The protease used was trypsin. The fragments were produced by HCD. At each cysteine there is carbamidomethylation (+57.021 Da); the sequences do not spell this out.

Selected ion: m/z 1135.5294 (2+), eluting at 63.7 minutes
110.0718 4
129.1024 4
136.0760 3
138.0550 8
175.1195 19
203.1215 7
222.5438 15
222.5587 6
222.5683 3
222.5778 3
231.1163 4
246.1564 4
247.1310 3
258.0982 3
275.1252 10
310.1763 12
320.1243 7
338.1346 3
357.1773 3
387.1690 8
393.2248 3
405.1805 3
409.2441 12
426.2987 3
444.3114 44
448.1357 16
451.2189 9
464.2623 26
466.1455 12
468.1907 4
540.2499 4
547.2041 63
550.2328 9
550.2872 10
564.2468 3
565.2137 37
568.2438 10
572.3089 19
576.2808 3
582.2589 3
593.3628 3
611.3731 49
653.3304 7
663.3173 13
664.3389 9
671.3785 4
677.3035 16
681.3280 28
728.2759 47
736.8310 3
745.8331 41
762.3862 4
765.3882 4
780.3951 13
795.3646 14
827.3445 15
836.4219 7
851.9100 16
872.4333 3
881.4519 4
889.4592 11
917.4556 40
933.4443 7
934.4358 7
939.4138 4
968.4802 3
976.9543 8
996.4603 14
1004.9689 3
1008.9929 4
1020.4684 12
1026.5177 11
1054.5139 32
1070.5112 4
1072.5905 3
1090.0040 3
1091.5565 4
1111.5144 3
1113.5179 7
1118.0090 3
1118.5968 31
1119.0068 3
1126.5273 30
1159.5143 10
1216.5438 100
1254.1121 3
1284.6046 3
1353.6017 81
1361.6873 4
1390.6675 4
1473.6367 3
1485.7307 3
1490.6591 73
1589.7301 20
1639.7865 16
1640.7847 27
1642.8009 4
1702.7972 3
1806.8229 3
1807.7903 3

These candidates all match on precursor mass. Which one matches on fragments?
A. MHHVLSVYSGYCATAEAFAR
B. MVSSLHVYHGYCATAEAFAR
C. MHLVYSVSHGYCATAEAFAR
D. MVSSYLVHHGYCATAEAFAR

The answer is D. Matched b and y ions by option: 14 for A, 22 for B, 17 for C and 28 for D.

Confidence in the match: 99%
Identified fragments:
- 110.07: H immonium
- 136.08: Y immonium
- 175.12: y1
- 203.12: a2
- 231.12: b2
- 246.16: y2
- 247.13: int HH-CO
- 275.13: int HH
- 320.12: int SSY-H2O
- 338.13: int SSY
- 387.17: b4-H2O
- 393.22: y3
- 405.18: b4
- 451.22: int SSYL
- 464.26: y4
- 540.25: a5
- 550.23: b5-H2O
- 568.24: b5
- 576.28: y5-NH3
- 653.33: a6
- 663.32: b6-H2O
- 664.34: y6
- 677.30: y12²⁺
- 681.33: b6
- 736.83: y13-H2O²⁺
- 745.83: y13²⁺
- 762.39: b7-H2O
- 765.39: y7
- 780.40: b7
- 795.36: y14²⁺
- 836.42: y8
- 851.91: y15²⁺
- 889.46: a8
- 917.46: b8
- 933.44: y16²⁺
- 939.41: b17²⁺
- 976.95: y17²⁺
- 996.46: y9
- 1020.47: y18²⁺
- 1026.52: a9
- 1054.51: b9
- 1126.53: precursor-H2O²⁺
- 1159.51: y10
- 1216.54: y11
- 1353.60: y12
- 1473.64: y13-NH3
- 1490.66: y13
- 1589.73: y14